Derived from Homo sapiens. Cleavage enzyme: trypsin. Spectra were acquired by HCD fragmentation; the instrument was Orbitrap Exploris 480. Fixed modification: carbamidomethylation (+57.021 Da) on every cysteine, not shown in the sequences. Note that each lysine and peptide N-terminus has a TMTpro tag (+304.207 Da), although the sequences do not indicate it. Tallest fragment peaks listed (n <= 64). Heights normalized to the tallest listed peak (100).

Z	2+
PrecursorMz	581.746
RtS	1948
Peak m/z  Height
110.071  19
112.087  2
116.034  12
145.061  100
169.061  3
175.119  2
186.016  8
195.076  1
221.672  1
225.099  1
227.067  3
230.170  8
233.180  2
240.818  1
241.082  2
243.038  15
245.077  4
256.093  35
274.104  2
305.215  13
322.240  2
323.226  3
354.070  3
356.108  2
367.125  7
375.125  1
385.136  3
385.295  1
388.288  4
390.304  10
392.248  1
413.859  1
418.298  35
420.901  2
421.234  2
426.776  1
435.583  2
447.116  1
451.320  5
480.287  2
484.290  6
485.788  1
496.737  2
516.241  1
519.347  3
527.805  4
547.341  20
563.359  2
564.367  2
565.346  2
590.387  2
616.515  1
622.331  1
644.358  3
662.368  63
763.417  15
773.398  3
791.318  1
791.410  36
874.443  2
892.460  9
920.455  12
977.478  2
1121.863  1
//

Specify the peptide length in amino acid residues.
Residue count: 7.

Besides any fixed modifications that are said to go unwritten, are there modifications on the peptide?
Yes, it bears phosphorylation on S7.

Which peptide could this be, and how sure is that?
LEDEEGS(+79.97) (confidence 85%) or IEDEEGS(+79.97) (confidence 15%)
I/L variants: identical fragment masses.

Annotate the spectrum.
186.016 y1 +S(+79.97), 243.038 y2 +G, 418.298 b1 +L, 547.341 b2 +E, 662.368 b3 +D, 791.410 b4 +E, 920.455 b5 +E, 977.478 b6 +G, 145.061 y2-H3PO4, 274.104 y3-H3PO4, 354.070 y3-H2O, 644.358 b3-H2O, 773.398 b4-H2O, 390.304 a1, 519.347 a2, 763.417 a4, 892.460 a5, 227.067 internal ED-H2O, 245.077 internal ED, 305.215 cleaved tag

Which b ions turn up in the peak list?
b1, b2, b3, b4, b5 and b6.

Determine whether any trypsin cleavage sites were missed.
No.